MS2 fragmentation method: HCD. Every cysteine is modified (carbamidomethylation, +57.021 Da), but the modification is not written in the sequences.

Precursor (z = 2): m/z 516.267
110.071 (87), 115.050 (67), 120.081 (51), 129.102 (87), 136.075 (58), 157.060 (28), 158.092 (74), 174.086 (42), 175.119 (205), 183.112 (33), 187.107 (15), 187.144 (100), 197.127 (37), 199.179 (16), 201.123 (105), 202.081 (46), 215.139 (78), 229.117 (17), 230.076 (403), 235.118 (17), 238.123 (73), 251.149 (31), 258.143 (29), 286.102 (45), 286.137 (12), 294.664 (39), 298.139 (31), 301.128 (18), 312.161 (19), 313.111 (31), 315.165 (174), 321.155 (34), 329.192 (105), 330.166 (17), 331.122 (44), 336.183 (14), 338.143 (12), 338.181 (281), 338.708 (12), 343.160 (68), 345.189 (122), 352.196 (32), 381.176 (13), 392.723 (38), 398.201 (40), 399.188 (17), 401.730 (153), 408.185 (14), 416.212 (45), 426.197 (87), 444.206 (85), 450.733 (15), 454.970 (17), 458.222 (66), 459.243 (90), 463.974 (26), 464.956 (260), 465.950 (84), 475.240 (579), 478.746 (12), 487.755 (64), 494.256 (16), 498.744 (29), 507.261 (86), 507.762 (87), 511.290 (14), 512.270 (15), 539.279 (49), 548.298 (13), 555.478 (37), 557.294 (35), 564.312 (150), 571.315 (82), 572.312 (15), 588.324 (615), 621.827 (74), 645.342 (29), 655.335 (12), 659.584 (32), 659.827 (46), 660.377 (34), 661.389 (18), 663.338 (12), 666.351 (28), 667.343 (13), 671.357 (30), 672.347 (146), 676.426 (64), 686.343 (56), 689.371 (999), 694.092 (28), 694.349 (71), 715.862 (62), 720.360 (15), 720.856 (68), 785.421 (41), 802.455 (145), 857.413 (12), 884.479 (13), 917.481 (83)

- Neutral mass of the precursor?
  With 1.00728 as the proton mass, (m/z − 1.00728) × 2 = 1030.519 Da.

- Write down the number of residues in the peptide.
  A total of 9 residues.

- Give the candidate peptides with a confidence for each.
  1) GGDLTLHYR (firm, 99%)

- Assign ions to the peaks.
  110.071 [Imm-H], 115.050 [b2], 136.075 [Imm-Y], 158.092 [y1-NH3], 175.119 [y1], 187.144 [internal-LT-CO], 197.127 [internal-LT-H2O], 201.123 [internal-DL-CO], 202.081 [a3], 215.139 [internal-LT], 229.117 [internal-DL], 230.076 [b3], 251.149 [internal-LH], 286.137 [internal-GDL], 294.664 [y4(2+)], 301.128 [internal-HY], 315.165 [a4], 321.155 [y2-NH3], 330.166 [internal-DLT], 336.183 [y5-H2O(2+)], 338.181 [y2], 343.160 [b4], 345.189 [y5(2+)], 352.196 [internal-TLH], 392.723 [y6-H2O(2+)], 401.730 [y6(2+)], 416.212 [a5], 426.197 [b5-H2O], 444.206 [b5], 450.733 [y7-NH3(2+)], 459.243 [y7(2+)], 475.240 [y3], 478.746 [y8-H2O(2+)], 487.755 [y8(2+)], 507.261 [p-H2O(2+)], 507.762 [p-H2O(2+) 13C], 539.279 [b6-H2O], 557.294 [b6], 588.324 [y4], 666.351 [a7], 671.357 [y5-H2O], 672.347 [y5-NH3], 689.371 [y5], 694.349 [b7], 785.421 [y6-NH3], 802.455 [y6], 857.413 [b8], 917.481 [y7]

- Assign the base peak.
  mz=689.371; ion=y5; description=the last 5 residues (TLHYR), charge 1+

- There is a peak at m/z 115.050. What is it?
  That peak, m/z 115.050, is b2: the first 2 residues (GG), charge 1+.

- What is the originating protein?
  WD repeat-containing protein 48 (WDR48, Q8TAF3), residues 665 to 673.